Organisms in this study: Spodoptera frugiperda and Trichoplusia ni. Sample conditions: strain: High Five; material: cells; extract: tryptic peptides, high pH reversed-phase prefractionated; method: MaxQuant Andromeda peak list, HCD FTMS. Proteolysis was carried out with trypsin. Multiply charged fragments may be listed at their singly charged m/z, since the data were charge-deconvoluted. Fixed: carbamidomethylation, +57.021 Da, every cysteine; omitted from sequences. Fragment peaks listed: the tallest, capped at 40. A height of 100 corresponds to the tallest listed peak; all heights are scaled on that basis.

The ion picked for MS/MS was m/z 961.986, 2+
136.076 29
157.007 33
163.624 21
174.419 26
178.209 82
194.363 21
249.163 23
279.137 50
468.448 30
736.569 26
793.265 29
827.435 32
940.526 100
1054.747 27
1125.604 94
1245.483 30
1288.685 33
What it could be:
1. LRSENQVLGQYIENLM(ox), 90%
Elemental formula: C82H135N23O28S | Monoisotopic mass: 1921.9568 Da | Intensity explained: 49% | Neutral mass: 1921.957 Da | Peptide ends: one end was not made by the enzyme | Order taken from the database: L1-V7, G9-Q10, I12-N14, L15-M16
Assignments:
136.076 29 imm Y
157.007 33 unknown
163.624 21 unknown
174.419 26 unknown
178.209 82 unknown
194.363 21 unknown
249.163 23 unknown
279.137 50 y2
468.448 30 unknown
736.569 26 unknown
793.265 29 unknown
827.435 32 b7
940.526 100 b8
1054.747 27 unknown
1125.604 94 b10
1245.483 30 unknown
1288.685 33 b11